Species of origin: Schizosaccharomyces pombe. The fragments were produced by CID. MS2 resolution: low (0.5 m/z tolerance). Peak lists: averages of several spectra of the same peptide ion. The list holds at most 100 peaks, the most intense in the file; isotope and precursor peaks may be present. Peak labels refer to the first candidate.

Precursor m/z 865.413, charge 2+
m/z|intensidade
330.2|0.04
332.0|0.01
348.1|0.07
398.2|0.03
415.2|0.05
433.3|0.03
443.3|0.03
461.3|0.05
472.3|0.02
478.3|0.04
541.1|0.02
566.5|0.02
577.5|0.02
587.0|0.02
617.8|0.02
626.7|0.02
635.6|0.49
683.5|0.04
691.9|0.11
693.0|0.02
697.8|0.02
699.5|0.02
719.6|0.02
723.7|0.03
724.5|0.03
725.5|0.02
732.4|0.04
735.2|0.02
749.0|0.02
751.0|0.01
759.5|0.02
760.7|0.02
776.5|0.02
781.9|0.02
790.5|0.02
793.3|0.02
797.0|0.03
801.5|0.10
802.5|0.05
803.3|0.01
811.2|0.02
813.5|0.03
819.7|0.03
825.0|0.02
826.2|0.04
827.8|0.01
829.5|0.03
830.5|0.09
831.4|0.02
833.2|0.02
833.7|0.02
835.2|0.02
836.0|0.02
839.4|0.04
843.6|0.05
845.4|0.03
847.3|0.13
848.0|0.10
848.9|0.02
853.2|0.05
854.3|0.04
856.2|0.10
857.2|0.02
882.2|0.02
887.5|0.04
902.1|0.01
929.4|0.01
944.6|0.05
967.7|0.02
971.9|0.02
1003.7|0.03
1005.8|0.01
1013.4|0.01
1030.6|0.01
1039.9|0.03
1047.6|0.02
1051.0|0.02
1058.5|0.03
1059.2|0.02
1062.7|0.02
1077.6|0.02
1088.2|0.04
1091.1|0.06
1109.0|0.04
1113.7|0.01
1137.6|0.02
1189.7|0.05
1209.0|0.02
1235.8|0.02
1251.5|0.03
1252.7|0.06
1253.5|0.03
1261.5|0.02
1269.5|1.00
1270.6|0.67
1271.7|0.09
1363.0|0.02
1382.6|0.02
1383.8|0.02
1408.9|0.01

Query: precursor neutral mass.
It comes to 1728.811 Da, via (m/z − 1.00728) × 2.

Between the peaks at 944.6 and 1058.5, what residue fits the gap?
Taking the difference yields 113.9, in agreement with asparagine (N), residue mass 114.0.

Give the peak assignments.
478.3: y4, 577.5: y5 +V, 724.5: y6 +F, 887.5: y7 +Y, 944.6: y8 +G, 1058.5: y9 +N, 1269.5: y11 +PN, 635.6: y11(2+), 691.9: y12(2+) +I, 348.1: b3 +EFA, 843.6: b8, 330.2: b3-H2O, 443.3: b4-H2O, 433.3: a4, 856.2: precursor-H2O(2+), 1270.6: y11 M+1

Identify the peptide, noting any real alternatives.
* EFAIPNNGYFVESSR 0.99

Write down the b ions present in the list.
b3 and b8.

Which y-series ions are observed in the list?
y4, y5, y6, y7, y8, y9, y11 and y12.